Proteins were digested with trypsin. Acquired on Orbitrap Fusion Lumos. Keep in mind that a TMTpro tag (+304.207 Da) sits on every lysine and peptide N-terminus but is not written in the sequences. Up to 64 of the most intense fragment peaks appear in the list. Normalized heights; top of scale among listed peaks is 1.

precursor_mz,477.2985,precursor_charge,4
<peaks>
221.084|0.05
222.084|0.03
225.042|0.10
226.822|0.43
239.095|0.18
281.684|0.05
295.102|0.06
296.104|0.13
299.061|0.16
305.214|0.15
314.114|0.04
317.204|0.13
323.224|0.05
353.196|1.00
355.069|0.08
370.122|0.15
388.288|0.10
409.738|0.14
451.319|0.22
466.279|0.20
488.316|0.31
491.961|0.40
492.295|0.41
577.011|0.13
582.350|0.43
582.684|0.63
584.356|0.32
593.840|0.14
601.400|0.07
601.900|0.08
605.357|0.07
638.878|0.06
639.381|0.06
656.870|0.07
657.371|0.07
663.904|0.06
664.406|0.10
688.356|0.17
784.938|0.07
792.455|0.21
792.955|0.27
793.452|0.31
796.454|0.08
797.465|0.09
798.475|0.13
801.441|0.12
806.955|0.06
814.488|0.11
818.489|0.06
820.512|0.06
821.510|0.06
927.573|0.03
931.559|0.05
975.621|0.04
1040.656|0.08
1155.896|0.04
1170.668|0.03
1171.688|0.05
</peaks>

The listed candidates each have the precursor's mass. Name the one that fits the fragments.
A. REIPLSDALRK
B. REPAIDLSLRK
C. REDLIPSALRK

C

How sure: secure, 99%
Matched peaks:
whole tag 305.21
b3++ 353.20
b4++ 409.74
y1 451.32
b5++ 466.28
y6++ 488.32
b8++ 593.84
y8++ 601.40
y8++ M+1 601.90
b3-NH3 688.36
b4-NH3 801.44
b5 931.56
y6 975.62